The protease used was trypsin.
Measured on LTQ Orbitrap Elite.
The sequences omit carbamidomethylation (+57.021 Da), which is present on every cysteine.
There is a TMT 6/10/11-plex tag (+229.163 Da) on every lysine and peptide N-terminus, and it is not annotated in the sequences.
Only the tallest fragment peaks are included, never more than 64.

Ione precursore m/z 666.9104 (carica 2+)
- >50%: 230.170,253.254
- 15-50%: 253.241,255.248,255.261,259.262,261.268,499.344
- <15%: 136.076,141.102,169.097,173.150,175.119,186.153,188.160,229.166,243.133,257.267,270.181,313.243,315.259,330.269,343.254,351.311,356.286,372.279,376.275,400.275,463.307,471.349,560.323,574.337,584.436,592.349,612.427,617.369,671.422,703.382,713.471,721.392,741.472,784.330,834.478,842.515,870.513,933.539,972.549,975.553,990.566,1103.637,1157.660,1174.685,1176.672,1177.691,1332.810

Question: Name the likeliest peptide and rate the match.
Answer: {"IGVLEESK": 0.99}

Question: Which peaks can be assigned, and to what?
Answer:
- 230.170: whole tag
- 270.181: internal-GVL
- 315.259: a1
- 343.254: b1
- 372.279: a2
- 376.275: y1
- 400.275: b2
- 463.307: y2
- 471.349: a3
- 499.344: b3
- 574.337: y3-H2O
- 584.436: a4
- 592.349: y3
- 612.427: b4
- 703.382: y4-H2O
- 713.471: a5
- 721.392: y4
- 741.472: b5
- 834.478: y5
- 842.515: a6
- 870.513: b6
- 933.539: y6
- 972.549: y7-H2O
- 990.566: y7
- 1332.810: p

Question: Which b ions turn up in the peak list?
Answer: b1, b2, b3, b4, b5 and b6.